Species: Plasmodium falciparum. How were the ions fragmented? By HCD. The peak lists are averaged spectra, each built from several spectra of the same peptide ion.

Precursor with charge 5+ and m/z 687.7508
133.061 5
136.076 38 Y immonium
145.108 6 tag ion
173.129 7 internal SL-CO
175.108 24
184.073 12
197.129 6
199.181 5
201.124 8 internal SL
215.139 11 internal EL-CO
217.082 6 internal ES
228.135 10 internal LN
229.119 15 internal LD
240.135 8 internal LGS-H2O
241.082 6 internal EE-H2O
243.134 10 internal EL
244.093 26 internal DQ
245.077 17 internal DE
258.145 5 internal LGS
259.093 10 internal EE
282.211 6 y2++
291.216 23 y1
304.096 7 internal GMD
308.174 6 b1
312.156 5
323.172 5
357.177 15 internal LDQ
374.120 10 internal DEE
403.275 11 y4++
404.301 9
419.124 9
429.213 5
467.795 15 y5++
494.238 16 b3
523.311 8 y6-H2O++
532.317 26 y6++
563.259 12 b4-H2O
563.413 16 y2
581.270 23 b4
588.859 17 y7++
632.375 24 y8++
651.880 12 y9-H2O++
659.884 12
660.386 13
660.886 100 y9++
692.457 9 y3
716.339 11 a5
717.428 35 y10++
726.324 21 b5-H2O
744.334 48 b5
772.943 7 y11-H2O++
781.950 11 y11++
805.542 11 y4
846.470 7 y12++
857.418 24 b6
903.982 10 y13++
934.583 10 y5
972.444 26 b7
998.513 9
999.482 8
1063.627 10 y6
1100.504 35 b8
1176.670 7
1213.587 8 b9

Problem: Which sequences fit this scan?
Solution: [+144.1021]-YGESYLDQILNGMDEELGSLEELEK[+144.1021]K[+144.1021]
ID confidence: confident